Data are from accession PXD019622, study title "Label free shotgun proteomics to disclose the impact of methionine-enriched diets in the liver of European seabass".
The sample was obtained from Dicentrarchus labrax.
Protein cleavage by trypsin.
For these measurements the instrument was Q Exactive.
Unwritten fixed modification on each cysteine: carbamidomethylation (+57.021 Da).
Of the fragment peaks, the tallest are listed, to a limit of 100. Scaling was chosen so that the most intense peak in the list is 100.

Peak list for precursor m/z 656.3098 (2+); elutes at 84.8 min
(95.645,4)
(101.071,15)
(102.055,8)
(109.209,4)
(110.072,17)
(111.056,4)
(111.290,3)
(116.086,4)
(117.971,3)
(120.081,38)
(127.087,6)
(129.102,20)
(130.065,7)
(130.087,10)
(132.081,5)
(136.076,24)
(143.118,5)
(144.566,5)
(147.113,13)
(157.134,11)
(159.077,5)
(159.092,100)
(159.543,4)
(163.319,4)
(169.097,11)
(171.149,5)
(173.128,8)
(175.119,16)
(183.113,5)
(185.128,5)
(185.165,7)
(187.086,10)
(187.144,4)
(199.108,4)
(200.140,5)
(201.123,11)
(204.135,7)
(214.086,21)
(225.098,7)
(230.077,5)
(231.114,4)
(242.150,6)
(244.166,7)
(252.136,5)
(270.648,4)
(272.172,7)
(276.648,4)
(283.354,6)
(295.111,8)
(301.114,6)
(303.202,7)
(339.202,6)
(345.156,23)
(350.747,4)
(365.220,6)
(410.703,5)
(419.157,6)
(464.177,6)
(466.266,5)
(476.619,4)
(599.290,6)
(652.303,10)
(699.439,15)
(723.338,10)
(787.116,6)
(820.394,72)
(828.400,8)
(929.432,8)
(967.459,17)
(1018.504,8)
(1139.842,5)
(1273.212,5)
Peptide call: TGWFPANYAER
Match confidence: 99%
Alternatives: none close
Modifications: none | Formula: C61H82N16O17 | Theoretical neutral mass: 1310.6044 Da | Backbone bonds with an ion: 6 of 10 | Protein match: Intersectin-1 (itsn1, A0A8C4GZX9) | Protein positions: 847-857 | Organism: Dicentrarchus labrax | Observed mass: 1310.605 Da
Ions assigned: 159.092 (imm W); 820.394 (y7); 120.081 (imm F); 136.076 (imm Y); 345.156 (b3); 967.459 (y8); 175.119 (y1); 169.097 (internal-PA); 723.338 (y6); 652.303 (y5); 102.055 (imm E); 159.077 (b2); 410.703 (y7 2+)